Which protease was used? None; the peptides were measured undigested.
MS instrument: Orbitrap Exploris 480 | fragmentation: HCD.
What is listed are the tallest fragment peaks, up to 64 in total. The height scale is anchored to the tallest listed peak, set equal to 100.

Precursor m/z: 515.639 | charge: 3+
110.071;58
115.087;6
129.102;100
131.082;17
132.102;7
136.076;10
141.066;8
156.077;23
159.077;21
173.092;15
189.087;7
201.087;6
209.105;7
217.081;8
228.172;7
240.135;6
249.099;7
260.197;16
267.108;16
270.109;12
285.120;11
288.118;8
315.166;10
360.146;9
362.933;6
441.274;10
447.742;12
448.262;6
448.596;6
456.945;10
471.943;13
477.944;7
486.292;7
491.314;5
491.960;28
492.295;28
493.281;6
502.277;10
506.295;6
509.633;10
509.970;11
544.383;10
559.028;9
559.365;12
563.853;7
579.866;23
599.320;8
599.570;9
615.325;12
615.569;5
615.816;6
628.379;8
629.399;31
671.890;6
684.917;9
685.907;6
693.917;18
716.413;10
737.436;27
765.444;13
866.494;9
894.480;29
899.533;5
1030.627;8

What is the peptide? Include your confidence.
  ASEVKEQTKGKVKL (0.99)

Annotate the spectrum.
y11²⁺ (629.399) | y13³⁺ iso1 (492.295) | y13³⁺ (491.960) | y13²⁺ (737.436) | y10²⁺ (579.866) | b2 (159.077) | y12²⁺ (693.917) | a2 (131.082) | y2 (260.197) | b3-H2O (270.109) | precursor-H2O³⁺ iso1 (509.970) | precursor-H2O³⁺ (509.633) | y5 (544.383) | y12-H2O²⁺ (684.917) | y9 (1030.627) | b2-H2O (141.066) | b3 (288.118) | y1 (132.102)